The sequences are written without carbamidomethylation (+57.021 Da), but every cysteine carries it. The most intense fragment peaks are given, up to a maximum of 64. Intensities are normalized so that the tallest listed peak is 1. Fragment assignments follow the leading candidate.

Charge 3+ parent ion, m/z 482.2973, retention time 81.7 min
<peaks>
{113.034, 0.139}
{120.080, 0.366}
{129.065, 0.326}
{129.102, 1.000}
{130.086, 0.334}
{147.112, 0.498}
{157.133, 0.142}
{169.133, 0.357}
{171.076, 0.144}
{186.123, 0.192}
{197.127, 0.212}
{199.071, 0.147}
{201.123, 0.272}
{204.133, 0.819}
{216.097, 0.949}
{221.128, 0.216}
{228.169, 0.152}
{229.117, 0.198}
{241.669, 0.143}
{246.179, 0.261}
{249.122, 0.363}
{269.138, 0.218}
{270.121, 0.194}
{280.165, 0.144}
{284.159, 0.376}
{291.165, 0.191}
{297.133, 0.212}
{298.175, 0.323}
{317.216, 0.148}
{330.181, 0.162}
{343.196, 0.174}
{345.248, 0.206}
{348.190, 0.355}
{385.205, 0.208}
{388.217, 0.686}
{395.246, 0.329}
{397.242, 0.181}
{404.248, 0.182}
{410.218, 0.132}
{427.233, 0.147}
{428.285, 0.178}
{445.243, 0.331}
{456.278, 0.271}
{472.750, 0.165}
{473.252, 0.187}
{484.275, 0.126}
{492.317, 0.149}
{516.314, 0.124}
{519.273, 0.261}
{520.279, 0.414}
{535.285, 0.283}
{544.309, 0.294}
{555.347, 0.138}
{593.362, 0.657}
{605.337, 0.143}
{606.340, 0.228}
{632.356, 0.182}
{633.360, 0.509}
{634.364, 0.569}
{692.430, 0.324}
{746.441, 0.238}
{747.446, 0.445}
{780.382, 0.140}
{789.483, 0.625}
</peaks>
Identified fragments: {"immonium F": 120.08, "y1-18": 129.10, "y1-17": 130.09, "y1": 147.11, "b2": 228.17, "y2": 246.18, "int. VTP-18": 280.17, "int. VTP": 298.18, "int. VTF-18": 330.18, "b3": 343.20, "y3": 345.25, "int. VTF": 348.19, "y7(2+)": 395.25, "int. VTPV": 397.24, "a4": 428.29, "int. PVTF": 445.24, "b4": 456.28, "y4": 492.32, "int. PVTFV": 544.31, "b5": 555.35, "y5": 593.36, "y6": 692.43, "y7": 789.48}
Call: VKDIVTPVTFVVK
Est. probability: 0.99
Not ruled out: none in contention
Modifications: none
Calculated monoisotopic mass: 1443.8701 Da
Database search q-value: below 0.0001
Protein's organism: Mytilus edulis

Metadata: Organism: Mytilus edulis. The sample: material: digestive gland mitochondria; extract: phosphoprotein enrichment; treatment: hypoxia-reoxygenation (10 min anoxia, 15 min reoxygenation). Digestion of the proteins employed trypsin. Instrument | Q Exactive.